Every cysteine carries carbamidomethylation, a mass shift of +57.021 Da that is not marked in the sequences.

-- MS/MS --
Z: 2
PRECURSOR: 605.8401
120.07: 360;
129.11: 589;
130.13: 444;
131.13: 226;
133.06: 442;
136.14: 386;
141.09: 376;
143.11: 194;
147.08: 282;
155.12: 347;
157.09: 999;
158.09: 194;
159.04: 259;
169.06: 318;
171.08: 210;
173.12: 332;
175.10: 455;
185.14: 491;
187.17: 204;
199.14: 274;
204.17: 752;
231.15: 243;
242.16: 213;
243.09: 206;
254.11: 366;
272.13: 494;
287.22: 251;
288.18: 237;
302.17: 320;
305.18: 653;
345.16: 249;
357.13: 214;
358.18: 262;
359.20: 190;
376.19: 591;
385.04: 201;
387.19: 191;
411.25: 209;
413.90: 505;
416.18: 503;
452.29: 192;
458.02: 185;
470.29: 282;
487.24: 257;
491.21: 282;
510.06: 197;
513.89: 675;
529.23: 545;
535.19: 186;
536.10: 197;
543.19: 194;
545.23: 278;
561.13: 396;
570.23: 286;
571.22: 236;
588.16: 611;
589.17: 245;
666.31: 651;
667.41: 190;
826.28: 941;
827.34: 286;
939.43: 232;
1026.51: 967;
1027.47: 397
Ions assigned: a2 at 157.09 | y1 at 175.10 | b2 at 185.14 | b3-H2O at 254.11 | b3 at 272.13 | y2 at 288.18 | y3 at 345.16 | a4 at 357.13 | b4 at 385.04 | y7 2+ at 413.90 | y4 at 416.18 | y8 2+ at 470.29 | y9 2+ at 513.89 | y5 at 529.23 | b5 at 545.23 | y10 2+ at 570.23 | y6 at 666.31 | y6 isotope at 667.41 | y7 at 826.28 | y7 isotope at 827.34 | y8 at 939.43 | y9 at 1026.51 | y9 isotope at 1027.47
Plausible peptides: {"AISLCHLAGIR": "99%"}
Mods: only the fixed ones
Formula: C52H91N17O14S
Calculated monoisotopic mass: 1209.6652 Da
Precursor mass error: +0.4 ppm
Intensity explained: 45%
Observed mass: 1209.666 Da

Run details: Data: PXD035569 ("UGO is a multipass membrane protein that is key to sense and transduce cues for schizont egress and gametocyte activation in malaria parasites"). Biological source: Plasmodium berghei anka. The study examines how the guanylyl cyclase GCα is regulated in Plasmodium berghei, identifying membrane cofactors UGO and SLF needed for schizont egress and gametocyte stimulation. Co-immunoprecipitations from purified gametocytes were analysed by mass spectrometry to find GCα interaction partners. Conditions of this sample: strain: ANKA; material: purified gametocytes; extract: co-immunoprecipitation, on-bead trypsin digest. Source instrument: Orbitrap Fusion Lumos. MS2 resolution: low (0.5 m/z tolerance).